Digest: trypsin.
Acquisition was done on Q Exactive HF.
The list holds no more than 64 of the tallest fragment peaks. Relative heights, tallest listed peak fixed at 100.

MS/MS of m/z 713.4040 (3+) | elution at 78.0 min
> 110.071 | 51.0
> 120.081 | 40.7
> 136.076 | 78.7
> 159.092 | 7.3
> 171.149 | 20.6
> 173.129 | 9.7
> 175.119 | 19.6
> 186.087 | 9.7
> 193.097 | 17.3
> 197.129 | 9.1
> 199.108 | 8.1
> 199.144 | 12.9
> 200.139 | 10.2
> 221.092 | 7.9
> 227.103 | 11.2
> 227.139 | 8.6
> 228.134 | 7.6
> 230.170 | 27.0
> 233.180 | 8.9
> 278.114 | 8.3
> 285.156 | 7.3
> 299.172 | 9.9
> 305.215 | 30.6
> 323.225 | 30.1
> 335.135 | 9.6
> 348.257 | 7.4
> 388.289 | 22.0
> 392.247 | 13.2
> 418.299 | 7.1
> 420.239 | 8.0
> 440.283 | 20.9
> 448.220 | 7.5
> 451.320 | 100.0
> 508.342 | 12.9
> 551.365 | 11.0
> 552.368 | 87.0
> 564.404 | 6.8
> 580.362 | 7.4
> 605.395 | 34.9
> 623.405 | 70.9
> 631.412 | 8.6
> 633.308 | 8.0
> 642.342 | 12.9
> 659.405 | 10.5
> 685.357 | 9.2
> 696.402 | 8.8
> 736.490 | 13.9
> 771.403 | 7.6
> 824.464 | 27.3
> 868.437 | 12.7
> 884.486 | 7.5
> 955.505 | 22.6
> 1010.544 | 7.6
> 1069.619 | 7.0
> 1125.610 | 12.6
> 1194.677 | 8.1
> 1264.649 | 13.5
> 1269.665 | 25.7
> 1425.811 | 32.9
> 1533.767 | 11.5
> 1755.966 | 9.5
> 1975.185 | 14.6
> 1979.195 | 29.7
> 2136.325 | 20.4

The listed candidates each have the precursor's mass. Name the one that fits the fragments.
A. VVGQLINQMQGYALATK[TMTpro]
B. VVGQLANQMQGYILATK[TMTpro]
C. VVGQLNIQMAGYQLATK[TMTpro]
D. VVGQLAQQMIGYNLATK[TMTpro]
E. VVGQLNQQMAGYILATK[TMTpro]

VVGQLAQQMIGYNLATK[TMTpro], option D.

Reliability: near certain
Explained peaks:
mz,ion
136.076,immonium Y
171.149,a2
186.087,int(GQ)
193.097,int(GY-CO)
199.144,b2
200.139,int(NL-CO)
221.092,int(GY)
228.134,int(NL)
278.114,int(YN)
285.156,int(VGQ)
299.172,int(GQL)
305.215,tag ion
335.135,int(GYN)
448.220,int(IGYN)
451.320,y1
552.368,y2
605.395,y3-H2O
623.405,y3
696.402,b7
736.490,y4
824.464,b8
955.505,b9
1125.610,b11